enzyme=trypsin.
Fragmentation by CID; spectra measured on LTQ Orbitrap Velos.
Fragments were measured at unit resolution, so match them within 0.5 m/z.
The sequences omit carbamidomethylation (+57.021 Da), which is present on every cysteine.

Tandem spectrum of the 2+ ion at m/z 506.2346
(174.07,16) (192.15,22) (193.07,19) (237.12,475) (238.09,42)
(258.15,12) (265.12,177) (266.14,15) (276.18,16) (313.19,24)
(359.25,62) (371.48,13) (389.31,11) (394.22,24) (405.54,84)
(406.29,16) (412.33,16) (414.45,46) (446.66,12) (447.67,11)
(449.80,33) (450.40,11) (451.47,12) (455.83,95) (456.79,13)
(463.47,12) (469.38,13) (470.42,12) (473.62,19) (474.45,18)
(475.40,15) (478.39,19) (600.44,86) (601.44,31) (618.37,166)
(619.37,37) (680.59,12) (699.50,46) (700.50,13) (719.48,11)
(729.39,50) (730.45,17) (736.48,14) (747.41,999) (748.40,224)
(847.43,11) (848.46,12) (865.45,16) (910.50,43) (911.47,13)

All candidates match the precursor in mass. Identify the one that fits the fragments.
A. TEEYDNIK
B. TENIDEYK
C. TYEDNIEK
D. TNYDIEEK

C: TYEDNIEK. b and y ions matched: 3 for A, 3 for B, 10 for C and 6 for D.

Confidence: 99%
Annotated peaks: a_2 237.12; b_2 265.12; b_3 394.22; y_7(2+) 455.83; y_5-H2O 600.44; y_5-H2O iso1 601.44; y_5 618.37; y_5 iso1 619.37; y_6-H2O 729.39; y_6 747.41; y_6 iso1 748.40; y_7 910.50; y_7 iso1 911.47